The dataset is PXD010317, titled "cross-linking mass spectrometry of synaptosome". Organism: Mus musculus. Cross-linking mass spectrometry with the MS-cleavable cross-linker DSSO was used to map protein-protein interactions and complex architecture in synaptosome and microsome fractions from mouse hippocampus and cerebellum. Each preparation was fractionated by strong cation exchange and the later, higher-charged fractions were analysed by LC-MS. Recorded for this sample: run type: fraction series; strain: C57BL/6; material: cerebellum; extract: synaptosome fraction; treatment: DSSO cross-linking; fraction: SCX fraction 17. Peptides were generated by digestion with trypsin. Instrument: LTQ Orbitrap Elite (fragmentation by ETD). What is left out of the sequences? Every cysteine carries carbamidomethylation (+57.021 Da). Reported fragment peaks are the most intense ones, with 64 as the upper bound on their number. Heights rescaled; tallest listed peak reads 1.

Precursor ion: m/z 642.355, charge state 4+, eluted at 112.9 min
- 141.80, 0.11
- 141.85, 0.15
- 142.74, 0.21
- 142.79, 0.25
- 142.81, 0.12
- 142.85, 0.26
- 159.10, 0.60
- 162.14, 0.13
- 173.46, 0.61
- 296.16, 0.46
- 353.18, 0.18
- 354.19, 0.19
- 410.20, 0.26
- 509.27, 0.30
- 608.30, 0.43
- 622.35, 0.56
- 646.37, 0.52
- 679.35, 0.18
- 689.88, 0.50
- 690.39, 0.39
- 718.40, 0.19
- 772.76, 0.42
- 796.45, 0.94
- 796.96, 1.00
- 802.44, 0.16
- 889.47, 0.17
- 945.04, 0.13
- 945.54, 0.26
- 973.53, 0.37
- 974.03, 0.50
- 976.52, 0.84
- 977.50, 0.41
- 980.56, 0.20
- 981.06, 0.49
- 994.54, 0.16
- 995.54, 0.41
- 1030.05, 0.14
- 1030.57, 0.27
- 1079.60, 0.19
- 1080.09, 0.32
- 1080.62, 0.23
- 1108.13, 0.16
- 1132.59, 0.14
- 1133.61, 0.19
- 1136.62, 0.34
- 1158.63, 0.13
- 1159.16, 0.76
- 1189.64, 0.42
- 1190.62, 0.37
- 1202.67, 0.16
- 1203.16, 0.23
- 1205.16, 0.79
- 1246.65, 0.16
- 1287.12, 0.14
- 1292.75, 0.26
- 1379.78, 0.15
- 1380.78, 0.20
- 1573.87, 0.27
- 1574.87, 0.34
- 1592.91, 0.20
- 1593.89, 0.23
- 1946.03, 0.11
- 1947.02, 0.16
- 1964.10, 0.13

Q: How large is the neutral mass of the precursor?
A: Neutral mass = 4 × (m/z − 1.00728) = 2565.391 Da.

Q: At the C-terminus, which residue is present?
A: Arginine, written R.

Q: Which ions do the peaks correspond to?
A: 159.10 z1, 296.16 z2, 353.18 z3, 410.20 z4, 509.27 z5, 622.35 z6, 994.54 z9, 646.37 z12^2+, 689.88 z13^2+, 718.40 z14^2+, 796.45 z15^2+, 945.04 z18^2+, 980.56 z19^2+, 1158.63 z22^2+, 772.76 z22^3+, 608.30 c5, 679.35 c6, 889.47 c8, 976.52 c9, 1132.59 c10, 1189.64 c11, 1573.87 c15, 1946.03 c18, 973.53 c18^2+, 1030.05 c19^2+, 1079.60 c20^2+, 1108.13 c21^2+, 1136.62 c22^2+, 1205.16 c23^2+, 354.19 z3+H, 995.54 z9+H, 1292.75 z12+H, 1379.78 z13+H, 1592.91 z15+H, 796.96 z15^2+ isotope, 945.54 z18^2+ isotope, 974.03 c18^2+ isotope, 1080.09 c20^2+ isotope, 1380.78 z13+H isotope, 1574.87 c15 isotope, 1947.02 c18 isotope

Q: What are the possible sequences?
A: FSEVQALPSRGSLALQPFLVGGHR (confidence 0.99)